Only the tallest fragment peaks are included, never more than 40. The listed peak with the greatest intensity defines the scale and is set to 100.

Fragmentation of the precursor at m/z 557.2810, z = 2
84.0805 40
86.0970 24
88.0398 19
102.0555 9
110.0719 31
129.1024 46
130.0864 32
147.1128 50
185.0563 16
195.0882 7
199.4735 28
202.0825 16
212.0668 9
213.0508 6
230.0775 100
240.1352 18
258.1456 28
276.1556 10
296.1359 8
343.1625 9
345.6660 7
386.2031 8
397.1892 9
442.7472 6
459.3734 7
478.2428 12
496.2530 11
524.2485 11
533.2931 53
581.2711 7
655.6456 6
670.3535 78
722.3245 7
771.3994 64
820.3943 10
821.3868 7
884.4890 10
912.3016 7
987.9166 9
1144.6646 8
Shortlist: {"DNLTHGTVEK": "high, 99%"}
Calculated monoisotopic mass: 1112.5462 Da
Order not fixed by the main ion series: D1-N2, G6-V8
Assigned peaks:
  84.0805 imm(K-NH3)
  86.0970 imm(L/I)
  88.0398 a1
  102.0555 imm(E)
  110.0719 imm(H)
  129.1024 y1-H2O
  130.0864 y1-NH3
  147.1128 y1
  195.0882 HG internal
  202.0825 a2
  212.0668 b2-H2O
  213.0508 b2-NH3
  230.0775 b2
  258.1456 y2-H2O
  276.1556 y2
  296.1359 THG internal
  343.1625 b3
  386.2031 y7(2+)
  442.7472 y8(2+)
  533.2931 y5
  581.2711 b5
  670.3535 y6
  771.3994 y7
  820.3943 b8-H2O
  821.3868 b8-NH3
  884.4890 y8

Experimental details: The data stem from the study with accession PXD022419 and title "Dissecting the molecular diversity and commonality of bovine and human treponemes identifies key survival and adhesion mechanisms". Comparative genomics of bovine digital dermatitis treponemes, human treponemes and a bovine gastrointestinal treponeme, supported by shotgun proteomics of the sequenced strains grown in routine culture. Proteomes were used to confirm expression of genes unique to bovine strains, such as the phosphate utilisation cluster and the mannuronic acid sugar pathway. Experimental condition: organism: Treponema phagedenis; material: cell pellet. Proteins were proteolysed with trypsin. Mass spectrometer used: Q Exactive.